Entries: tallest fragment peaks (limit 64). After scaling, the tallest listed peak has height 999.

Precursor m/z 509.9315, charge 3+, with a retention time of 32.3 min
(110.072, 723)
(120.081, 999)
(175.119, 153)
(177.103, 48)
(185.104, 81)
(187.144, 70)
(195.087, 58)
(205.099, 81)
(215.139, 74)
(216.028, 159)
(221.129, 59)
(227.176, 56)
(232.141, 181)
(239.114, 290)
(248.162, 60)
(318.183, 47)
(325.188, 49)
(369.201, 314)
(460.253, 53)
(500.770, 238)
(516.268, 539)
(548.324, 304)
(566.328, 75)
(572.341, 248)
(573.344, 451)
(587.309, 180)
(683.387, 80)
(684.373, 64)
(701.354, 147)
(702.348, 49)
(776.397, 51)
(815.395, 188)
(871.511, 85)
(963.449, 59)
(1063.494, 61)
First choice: HTLITFNNAFHGR
Confidence: confident, 99%
Other contenders: n/a
Formula: C69H102N22O18 | Monoisotopic mass: 1526.7742 Da | Backbone bonds with an ion: 10 of 12 | Neutral mass: 1526.773 Da | Order not fixed by the main ion series: H1-T2
Peak assignments: 175.119 y1 | 232.141 y2 | 369.201 y3 | 185.104 y3²⁺ | 516.268 y4 | 587.309 y5 | 701.354 y6 | 815.395 y7 | 1063.494 y9 | 239.114 b2 | 566.328 b5 | 548.324 b5-H2O | 187.144 internal TL-CO | 195.087 internal HG | 215.139 internal TL | 227.176 internal LI | 110.072 immonium H | 120.081 immonium F

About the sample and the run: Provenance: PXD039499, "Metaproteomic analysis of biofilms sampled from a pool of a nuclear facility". Recorded for this sample: organism: biofilm bacterial community (Sphingomonas, Caulobacter, Acidovorax); material: biofilm scraped from pool wall; setting: storage pool for radioactive materials in a nuclear facility. Digestion was done with trypsin. The mass spectrometer used for acquisition was Q Exactive HF.